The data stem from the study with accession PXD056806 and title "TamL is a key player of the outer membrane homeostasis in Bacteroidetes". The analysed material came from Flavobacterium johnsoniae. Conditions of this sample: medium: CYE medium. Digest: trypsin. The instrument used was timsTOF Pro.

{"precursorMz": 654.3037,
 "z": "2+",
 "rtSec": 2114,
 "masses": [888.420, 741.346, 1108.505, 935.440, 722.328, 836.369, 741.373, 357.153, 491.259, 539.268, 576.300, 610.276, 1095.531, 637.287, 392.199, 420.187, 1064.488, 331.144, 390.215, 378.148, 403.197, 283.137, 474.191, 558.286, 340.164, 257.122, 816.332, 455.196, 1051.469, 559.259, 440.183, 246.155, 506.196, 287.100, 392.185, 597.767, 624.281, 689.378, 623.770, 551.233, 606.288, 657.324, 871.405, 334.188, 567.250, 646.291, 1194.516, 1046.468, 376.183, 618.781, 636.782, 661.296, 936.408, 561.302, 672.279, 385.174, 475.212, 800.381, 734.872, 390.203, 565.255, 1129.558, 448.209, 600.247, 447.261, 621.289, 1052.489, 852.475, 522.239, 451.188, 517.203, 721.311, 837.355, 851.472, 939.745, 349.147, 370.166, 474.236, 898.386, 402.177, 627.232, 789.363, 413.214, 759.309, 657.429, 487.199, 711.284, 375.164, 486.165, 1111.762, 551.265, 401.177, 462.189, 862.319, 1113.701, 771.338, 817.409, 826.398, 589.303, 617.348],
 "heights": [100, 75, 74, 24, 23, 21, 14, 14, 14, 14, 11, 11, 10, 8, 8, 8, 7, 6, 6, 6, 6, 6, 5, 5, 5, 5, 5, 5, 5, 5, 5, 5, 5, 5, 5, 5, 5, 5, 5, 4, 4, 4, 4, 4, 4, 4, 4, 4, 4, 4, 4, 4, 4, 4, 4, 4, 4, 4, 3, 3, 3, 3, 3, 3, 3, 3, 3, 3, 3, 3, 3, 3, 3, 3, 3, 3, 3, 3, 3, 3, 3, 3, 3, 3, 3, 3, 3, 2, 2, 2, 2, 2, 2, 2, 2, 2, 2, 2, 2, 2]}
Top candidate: AQGYFSYTNTR (very strong)
Modified residues: none | Chemical formula: C58H82N16O19 | Error: -1.0 ppm | Cleavages seen: 7 of 10 | Taxon: Flavobacterium johnsoniae | Precursor neutral mass: 1306.593 Da | Residues the ladder does not order: S6-Y7, N9-R11
Peak labels: {"257.122": "b3", "349.147": "internal QGY", "390.215": "y3", "402.177": "b4-H2O", "420.187": "b4", "474.236": "y4-NH3", "491.259": "y4", "567.250": "b5", "610.276": "y10-NH3++", "618.781": "y10++", "637.287": "y5-NH3", "741.346": "y6", "871.405": "y7-NH3", "888.420": "y7", "1051.469": "y8", "1108.505": "y9"}